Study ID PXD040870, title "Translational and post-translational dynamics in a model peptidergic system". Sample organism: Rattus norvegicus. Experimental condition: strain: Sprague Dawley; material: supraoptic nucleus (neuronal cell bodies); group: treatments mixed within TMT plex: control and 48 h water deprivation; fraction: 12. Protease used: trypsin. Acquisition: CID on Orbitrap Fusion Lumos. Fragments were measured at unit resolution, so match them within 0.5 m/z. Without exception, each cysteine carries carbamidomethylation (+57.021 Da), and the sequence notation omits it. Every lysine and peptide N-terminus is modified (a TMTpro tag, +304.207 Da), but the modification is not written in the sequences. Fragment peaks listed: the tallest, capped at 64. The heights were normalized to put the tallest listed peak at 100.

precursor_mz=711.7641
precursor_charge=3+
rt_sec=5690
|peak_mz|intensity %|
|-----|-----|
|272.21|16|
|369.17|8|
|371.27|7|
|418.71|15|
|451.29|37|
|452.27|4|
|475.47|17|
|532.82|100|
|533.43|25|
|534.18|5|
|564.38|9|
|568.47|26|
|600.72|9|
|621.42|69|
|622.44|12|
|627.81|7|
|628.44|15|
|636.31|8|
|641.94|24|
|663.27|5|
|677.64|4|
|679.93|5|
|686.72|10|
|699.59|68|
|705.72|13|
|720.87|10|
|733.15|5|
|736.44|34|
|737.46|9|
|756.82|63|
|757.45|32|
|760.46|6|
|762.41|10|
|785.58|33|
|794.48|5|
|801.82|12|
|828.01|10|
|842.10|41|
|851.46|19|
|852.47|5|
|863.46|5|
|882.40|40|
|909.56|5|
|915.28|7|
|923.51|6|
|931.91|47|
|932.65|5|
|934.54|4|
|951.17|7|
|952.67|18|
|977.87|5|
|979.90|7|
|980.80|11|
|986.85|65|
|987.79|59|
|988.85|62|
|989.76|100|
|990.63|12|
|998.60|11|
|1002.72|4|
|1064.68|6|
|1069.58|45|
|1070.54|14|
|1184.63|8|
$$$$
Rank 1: KVIN[Deamidated]AFDDGLK - secure
Modified residues: deamidation on N4
Molecular formula: C79[13C]21H164N16[15N]6O27
Monoisotopic mass: 2132.2663 Da
Precursor mass error: +2.0 ppm
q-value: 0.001
Precursor neutral mass: 2132.270 Da
Assigned peaks:
b1(2+) or y4(2+): 369.17
b2(2+): 418.71
y1: 451.29
y1 13C: 452.27
b3(2+): 475.47
b4(2+): 532.82
y2: 564.38
b5(2+): 568.47
y3: 621.42
y3 13C: 622.44
b6(2+): 641.94
b7(2+): 699.59
p-18(3+): 705.72
y4: 736.44
b8(2+): 756.82
b9(2+): 785.58
b10(2+): 842.10
y5: 851.46
y5 13C: 852.47
b3-17: 932.65
y6: 998.60
b4: 1064.68
y7: 1069.58
y7 13C: 1070.54
y8: 1184.63